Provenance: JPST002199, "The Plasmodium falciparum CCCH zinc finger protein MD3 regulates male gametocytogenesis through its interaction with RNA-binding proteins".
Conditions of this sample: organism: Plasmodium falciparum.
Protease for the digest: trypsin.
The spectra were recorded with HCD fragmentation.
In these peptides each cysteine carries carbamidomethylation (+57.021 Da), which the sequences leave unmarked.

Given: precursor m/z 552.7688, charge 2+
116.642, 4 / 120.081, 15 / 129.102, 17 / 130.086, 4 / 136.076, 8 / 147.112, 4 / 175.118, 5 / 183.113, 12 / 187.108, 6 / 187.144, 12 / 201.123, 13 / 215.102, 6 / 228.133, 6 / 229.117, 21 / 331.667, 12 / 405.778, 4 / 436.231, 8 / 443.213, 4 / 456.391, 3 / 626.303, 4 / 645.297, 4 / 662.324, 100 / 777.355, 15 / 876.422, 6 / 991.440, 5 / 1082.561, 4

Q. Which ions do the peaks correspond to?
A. [(175.12, "y1 +R"), (662.32, "y5"), (331.67, "y5^2"), (777.36, "y6 +D"), (876.42, "y7 +V"), (229.12, "b2 +DI"), (443.21, "b4 +VD"), (645.30, "y5-NH3"), (201.12, "a2"), (187.11, "int VD-CO"), (215.10, "int VD")]

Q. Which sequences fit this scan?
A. DIVDVCLDR, 0.90

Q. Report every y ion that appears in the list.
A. y1, y5, y6 and y7.